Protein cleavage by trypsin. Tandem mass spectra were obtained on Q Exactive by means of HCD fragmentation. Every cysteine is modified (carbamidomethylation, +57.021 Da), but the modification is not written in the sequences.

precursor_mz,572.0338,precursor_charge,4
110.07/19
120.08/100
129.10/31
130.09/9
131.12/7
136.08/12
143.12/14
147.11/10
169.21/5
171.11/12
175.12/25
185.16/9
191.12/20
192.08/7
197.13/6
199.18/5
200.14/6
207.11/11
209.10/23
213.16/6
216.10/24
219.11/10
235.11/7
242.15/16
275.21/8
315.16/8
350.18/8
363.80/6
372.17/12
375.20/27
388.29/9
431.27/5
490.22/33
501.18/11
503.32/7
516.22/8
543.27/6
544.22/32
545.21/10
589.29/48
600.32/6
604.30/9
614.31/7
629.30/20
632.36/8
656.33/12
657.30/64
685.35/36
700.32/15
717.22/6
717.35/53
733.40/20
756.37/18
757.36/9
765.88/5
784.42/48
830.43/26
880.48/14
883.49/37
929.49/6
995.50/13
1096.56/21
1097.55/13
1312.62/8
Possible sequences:
1. AHYDGIVAFSQTDFTEDLKK (99%)
Formula: C103H153N25O34 | Calculated monoisotopic mass: 2284.1012 Da | Mass error: +2.1 ppm | Order taken from the database: A1-H2, D4-G5, A8-F9, S10-Q11
Annotated peaks: 110.07 = imm H, 120.08 = imm F, 129.10 = y(1)-H2O, 130.09 = y(1)-NH3, 136.08 = imm Y, 147.11 = y(1), 209.10 = b(2), 275.21 = y(2), 372.17 = b(3), 388.29 = y(3), 431.27 = internal IVAF, 503.32 = y(4), 516.22 = a(5), 544.22 = b(5), 604.30 = y(10)-NH3^2, 629.30 = a(6), 632.36 = y(5), 656.33 = y(11)^2, 657.30 = b(6), 733.40 = y(6), 756.37 = b(7), 880.48 = y(7), 995.50 = y(8), 1096.56 = y(9)